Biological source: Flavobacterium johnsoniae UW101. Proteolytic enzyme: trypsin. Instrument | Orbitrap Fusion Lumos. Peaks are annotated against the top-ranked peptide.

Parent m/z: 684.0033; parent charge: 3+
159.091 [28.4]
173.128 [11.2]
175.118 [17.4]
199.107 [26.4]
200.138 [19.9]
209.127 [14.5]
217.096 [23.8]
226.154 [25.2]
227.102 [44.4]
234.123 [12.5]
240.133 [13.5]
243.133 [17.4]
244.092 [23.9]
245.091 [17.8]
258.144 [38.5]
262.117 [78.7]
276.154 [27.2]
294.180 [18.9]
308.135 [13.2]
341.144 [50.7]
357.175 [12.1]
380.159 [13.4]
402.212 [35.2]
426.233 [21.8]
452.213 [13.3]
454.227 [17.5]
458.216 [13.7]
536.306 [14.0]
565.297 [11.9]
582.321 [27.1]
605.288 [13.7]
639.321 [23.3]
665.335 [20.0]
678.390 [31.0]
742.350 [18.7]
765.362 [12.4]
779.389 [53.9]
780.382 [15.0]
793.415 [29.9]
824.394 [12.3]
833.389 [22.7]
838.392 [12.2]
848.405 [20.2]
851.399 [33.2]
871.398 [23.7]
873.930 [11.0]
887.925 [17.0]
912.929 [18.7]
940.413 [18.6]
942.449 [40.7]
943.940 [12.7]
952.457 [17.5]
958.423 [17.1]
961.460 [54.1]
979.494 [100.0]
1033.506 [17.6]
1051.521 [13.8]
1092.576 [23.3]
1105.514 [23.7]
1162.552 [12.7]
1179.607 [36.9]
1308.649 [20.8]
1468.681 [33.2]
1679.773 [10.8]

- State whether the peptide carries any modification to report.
  Yes. Modification list: carbamidomethylation on C6.

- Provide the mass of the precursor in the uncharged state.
  Result 2048.988 Da; calc: (m/z − 1.00728) × 3.

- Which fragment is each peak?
  y2 276.154; y5 678.390; y6 793.415; y7 979.494; y8 1092.576; y9 1179.607; y10 1308.649; y11 1468.681; y13^2 848.405; y14^2 912.929; y15^2 961.460; b2 226.154; b5 582.321; b6 742.350; b7 871.398; b8 958.423; b13^2 838.392; b14^2 887.925; b15^2 952.457; y2-H2O 258.144; b2-NH3 209.127; b4-NH3 452.213; b5-NH3 565.297; b8-H2O 940.413; b15-NH3^2 943.940; internal-PE-CO 199.107; internal-PE 227.102; internal-EN 244.092; internal-PEN 341.144; internal-ENL 357.175; internal-PENL 454.227; internal-WDR 458.216; imm. W 159.091

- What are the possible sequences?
  KPENLC[Carbamidomethyl]ESIWDRFVEK
Conf.: very high, 99%

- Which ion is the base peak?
  At m/z 979.494 the ion is y7, which denotes the last 7 residues (WDRFVEK), charge 1+.

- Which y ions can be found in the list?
  y2, y5, y6, y7, y8, y9, y10, y11, y13, y14 and y15.